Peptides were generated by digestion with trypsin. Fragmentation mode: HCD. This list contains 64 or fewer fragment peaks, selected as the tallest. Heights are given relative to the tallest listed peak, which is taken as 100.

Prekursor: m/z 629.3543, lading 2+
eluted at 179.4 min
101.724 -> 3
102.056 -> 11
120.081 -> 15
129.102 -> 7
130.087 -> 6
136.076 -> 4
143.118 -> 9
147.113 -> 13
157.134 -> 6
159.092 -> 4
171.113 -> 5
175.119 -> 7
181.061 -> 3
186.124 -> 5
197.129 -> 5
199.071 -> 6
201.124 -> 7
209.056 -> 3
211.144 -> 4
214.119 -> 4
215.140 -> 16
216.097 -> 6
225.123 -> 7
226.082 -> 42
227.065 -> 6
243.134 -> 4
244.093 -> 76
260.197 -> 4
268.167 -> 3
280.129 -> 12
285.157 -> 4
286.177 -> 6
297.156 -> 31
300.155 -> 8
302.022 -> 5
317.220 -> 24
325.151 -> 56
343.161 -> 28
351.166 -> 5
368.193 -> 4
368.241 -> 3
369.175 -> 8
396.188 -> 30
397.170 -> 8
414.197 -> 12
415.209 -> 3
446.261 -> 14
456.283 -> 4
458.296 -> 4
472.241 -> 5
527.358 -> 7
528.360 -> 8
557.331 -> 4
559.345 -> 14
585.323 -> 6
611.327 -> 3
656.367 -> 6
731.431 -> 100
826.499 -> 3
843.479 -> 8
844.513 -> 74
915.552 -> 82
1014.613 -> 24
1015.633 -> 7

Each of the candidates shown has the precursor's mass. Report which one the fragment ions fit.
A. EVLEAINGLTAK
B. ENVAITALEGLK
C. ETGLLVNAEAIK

Choice B, ENVAITALEGLK. Series b and y, matched ions: 1 for A, 12 for B and 2 for C.

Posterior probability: 99%
Ion assignments: 147.113 y1; 260.197 y2; 317.220 y3; 446.261 y4; 559.345 y5; 731.431 y7; 844.513 y8; 915.552 y9; 1014.613 y10; 244.093 b2; 343.161 b3; 414.197 b4; 129.102 y1-H2O; 130.087 y1-NH3; 826.499 y8-H2O; 226.082 b2-H2O; 227.065 b2-NH3; 325.151 b3-H2O; 396.188 b4-H2O; 397.170 b4-NH3; 102.056 a1; 216.097 a2; 143.118 internal VA-CO; 171.113 internal VA; 186.124 internal NV-CO; 197.129 internal IT-H2O; 214.119 internal NV; 215.140 internal IT; 225.123 internal LE-H2O; 243.134 internal LE; 268.167 internal AIT-H2O; 285.157 internal NVA; 286.177 internal AIT; 300.155 internal LEG